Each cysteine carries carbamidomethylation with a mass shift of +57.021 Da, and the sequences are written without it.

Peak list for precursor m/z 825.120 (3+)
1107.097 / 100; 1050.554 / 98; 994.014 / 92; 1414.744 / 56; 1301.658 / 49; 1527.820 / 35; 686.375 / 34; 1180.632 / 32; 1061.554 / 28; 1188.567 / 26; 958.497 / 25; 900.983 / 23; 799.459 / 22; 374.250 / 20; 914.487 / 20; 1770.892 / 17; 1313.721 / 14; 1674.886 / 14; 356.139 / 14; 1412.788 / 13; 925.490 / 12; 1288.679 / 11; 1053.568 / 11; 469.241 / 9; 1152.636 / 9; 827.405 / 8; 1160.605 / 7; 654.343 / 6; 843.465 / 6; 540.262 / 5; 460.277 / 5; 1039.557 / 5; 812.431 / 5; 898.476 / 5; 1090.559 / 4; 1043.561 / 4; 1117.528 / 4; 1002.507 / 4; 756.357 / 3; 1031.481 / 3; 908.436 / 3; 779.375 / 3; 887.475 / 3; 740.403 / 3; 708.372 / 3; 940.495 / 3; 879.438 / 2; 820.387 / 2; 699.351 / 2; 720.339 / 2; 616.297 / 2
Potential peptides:
  IFLIADDRIQGAVFDLPEEIAK (secure)
Modified residues: none
Molecular formula: C114H181N27O34
Monoisotopic mass: 2472.3264 Da
Bond coverage: 14 of 21
Order not shown by the fragments: R8-Q10, G11-A12, P17-E18, E19-K22
Peak assignments: 1107.097 = y20++; 1050.554 = y19++; 994.014 = y18++; 686.375 = y6; 1180.632 = y21++; 1061.554 = y9; 958.497 = y17++; 900.983 = y16++; 799.459 = y7; 374.250 = b3; 914.487 = y8; 1313.721 = b12; 1674.886 = b15; 1412.788 = b13; 1288.679 = y12; 843.465 = y15++; 460.277 = y4

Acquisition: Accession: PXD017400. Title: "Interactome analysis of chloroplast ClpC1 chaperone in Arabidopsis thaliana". The sample originates from Arabidopsis thaliana. Cleaved with trypsin. Data acquired on Q Exactive.